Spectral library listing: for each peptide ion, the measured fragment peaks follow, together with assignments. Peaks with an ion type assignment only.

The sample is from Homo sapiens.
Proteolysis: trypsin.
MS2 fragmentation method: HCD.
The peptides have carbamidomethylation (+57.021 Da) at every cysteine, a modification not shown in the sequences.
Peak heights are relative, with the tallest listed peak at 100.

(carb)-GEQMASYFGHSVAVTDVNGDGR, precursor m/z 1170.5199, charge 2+
101.034=16.0 b1, 101.070=10.3 immonium Q, 102.054=7.4 immonium E
110.070=26.6 immonium H, 112.086=2.4 immonium R-NH3, 120.079=3.8 immonium F
136.075=5.5 immonium Y, 141.064=2.3 int AS-H2O, 158.091=4.9 y1-NH3
159.075=3.8 int AS, 167.091=5.5 int GH-CO, 175.117=8.6 y1
195.086=7.0 int GH, 215.112=4.6 y2-NH3, 225.097=7.2 int HS
230.075=31.6 b2, 232.138=100.0 y2, 240.096=6.5 int EQ-H2O
258.106=14.5 int EQ, 258.143=2.6 int SVA, 260.104=4.6 int QM
264.106=2.9 int GHS-H2O, 282.118=4.3 int GHS, 330.138=3.9 a3
340.123=5.0 b3-H2O, 341.107=12.5 b3-NH3, 342.153=4.3 int FGH
347.166=2.2 y3, 358.133=98.3 b3, 404.185=9.0 y4
429.185=5.1 int FGHS, 461.178=4.5 a4, 471.162=3.0 b4-H2O
472.146=8.4 b4-NH3, 489.172=58.4 b4, 501.201=6.6 y5-NH3
518.228=16.2 y5, 543.181=6.0 b5-NH3, 560.209=24.6 b5
599.288=5.6 y6-H2O, 617.296=69.3 y6, 629.233=13.8 b6-H2O
647.240=5.4 b6, 715.295=2.8 y7-NH3, 732.321=15.9 y7
792.292=3.6 b7-H2O, 816.341=2.2 y8-NH3, 833.369=27.2 y8
914.422=2.1 y9-H2O, 932.436=17.2 y9, 1003.471=37.7 y10
1102.540=18.3 y11, 1151.456=2.6 b10, 1189.570=34.0 y12
1326.626=10.8 y13, 1383.648=17.8 y14, 1530.715=7.2 y15
Chance of being right: 0.99

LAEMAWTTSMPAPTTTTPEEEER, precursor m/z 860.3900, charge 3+
141.102=9.0 int PA-CO, 157.134=3.9 a2, 159.091=3.4 immonium W
169.097=9.4 int PA, 171.113=4.8 int PT-CO, 175.119=4.1 y1
181.097=3.8 int PT-H2O, 185.128=10.0 b2, 199.107=13.3 int PT
304.161=5.6 y2, 314.170=10.8 b3, 332.127=3.0 int AEM
394.675=11.1 y6++, 403.162=5.2 int AEMA, 433.202=4.6 y3
516.250=4.8 b5, 562.246=4.5 y4, 645.295=36.6 y11++
720.337=5.1 y13-H2O++, 729.341=11.6 y13++, 771.320=3.9 y6-NH3
788.341=100.0 y6, 803.377=4.1 b7, 889.388=25.2 y7
973.447=5.7 b9-H2O, 990.434=29.6 y8, 1091.484=22.8 y9
1104.490=3.6 b10-H2O, 1192.528=10.9 y10, 1272.577=3.9 b12-H2O
1289.583=33.6 y11, 1439.661=4.0 y13-H2O, 1457.666=12.0 y13
Chance of being right: 0.99

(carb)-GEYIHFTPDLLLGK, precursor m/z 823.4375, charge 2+
120.081=21.0 immonium F, 129.102=51.0 y1-H2O, 130.086=28.5 y1-NH3
136.076=92.9 immonium Y, 147.113=45.8 y1, 186.124=34.4 y2-H2O
204.134=100.0 y2, 230.078=49.7 b2, 285.136=15.3 int HF
317.219=43.8 y3, 326.173=22.6 int PDL, 365.148=23.9 a3
386.183=14.1 int HFT, 393.141=52.1 b3, 430.305=14.4 y4
506.226=13.0 b4, 543.388=20.2 y5, 643.286=54.1 b5
755.471=42.4 y7, 790.353=14.8 b6, 856.515=23.6 y8
891.397=58.8 b7, 1003.585=22.5 y9, 1103.480=69.5 b9
1140.641=28.0 y10, 1216.570=32.2 b10, 1329.651=21.8 b11
Chance of being right: 0.90